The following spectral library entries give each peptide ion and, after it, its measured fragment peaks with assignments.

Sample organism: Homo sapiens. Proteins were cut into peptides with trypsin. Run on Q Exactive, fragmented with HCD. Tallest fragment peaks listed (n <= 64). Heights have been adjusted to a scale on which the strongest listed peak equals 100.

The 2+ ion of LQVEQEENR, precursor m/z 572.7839
80.949 15
82.946 3
84.082 3
86.097 74 imm(L/I)
101.072 2 imm(Q)
102.056 2 imm(E)
107.968 24
129.103 13
131.118 39
147.113 1
158.965 35
164.920 22
164.931 2
175.119 6 y1
183.113 2
197.128 2
208.097 5
214.156 5 a2
216.135 3
222.941 5
225.124 23 b2-NH3
228.134 2 internal QV
229.120 2 internal VE
242.150 78 b2
280.911 2
282.906 5
289.163 10 y2
298.923 9
300.921 61
301.142 3
304.889 7
318.932 2
322.899 3
341.219 7 b3
357.180 2 internal QVE
376.900 7
378.897 2
380.869 5
410.916 2
418.206 7 y3
447.348 3
477.189 2
485.410 8
500.057 2
507.236 12 y8-H2O^2+
533.181 2
547.251 11 y4
555.189 5
555.265 6
563.203 3
563.703 3
658.282 2 y5-NH3
675.308 22 y5
786.335 5 y6-H2O
787.326 2 y6-NH3
804.351 46 y6
814.447 10
886.397 5 y7-NH3
903.419 100 y7
1014.454 10 y8-NH3
ID confidence: very strong